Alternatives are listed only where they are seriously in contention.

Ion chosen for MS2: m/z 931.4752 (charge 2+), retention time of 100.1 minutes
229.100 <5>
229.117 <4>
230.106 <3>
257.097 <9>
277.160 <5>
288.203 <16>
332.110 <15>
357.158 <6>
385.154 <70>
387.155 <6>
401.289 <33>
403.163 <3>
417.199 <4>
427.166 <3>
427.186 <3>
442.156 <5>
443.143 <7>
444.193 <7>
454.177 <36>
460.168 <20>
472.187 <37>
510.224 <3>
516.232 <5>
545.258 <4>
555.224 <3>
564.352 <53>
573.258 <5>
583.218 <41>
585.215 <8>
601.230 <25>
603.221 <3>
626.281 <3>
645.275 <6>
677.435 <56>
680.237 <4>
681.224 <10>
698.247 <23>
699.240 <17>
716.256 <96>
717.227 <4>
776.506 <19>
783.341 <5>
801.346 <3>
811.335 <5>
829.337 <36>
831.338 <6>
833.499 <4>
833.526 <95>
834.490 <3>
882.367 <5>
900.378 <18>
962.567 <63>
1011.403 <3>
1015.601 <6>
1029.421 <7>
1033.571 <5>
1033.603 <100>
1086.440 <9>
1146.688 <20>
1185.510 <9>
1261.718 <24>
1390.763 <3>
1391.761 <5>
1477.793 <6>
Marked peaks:
288.203	y2 +IR
401.289	y3 +I
564.352	y4 +Y
677.435	y5 +L
776.506	y6 +V
833.526	y7 +G
962.567	y8 +E
1033.603	y9 +A
1146.688	y10 +I
1261.718	y11 +D
1390.763	y12 +E
1477.793	y13 +S
257.097	b2 +C[+39.9949]I
385.154	b3 +Q
472.187	b4 +S
601.230	b5 +E
716.256	b6 +D
829.337	b7 +I
900.378	b8 +A
1029.421	b9 +E
1086.440	b10 +G
1185.510	b11 +V
1015.601	y9-H2O
454.177	b4-H2O
583.218	b5-H2O
698.247	b6-H2O
811.335	b7-H2O
882.367	b8-H2O
1011.403	b9-H2O
229.100	a2
357.158	a3
444.193	a4
801.346	a7
229.117	int(DI)
332.110	int(SED)
460.168	int(QSED)
1391.761	y12 isotope
Likeliest peptide: C[+39.9949]IQSEDIAEGVLYIIR (prob. 75%)
Observed mass: 1860.936 Da

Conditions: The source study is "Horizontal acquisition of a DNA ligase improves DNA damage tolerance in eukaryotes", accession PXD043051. The sample was prepared from Adineta vaga. Sample conditions: material: whole animal soluble protein extract. The sample was digested using trypsin. Note that the instrument was timsTOF Pro.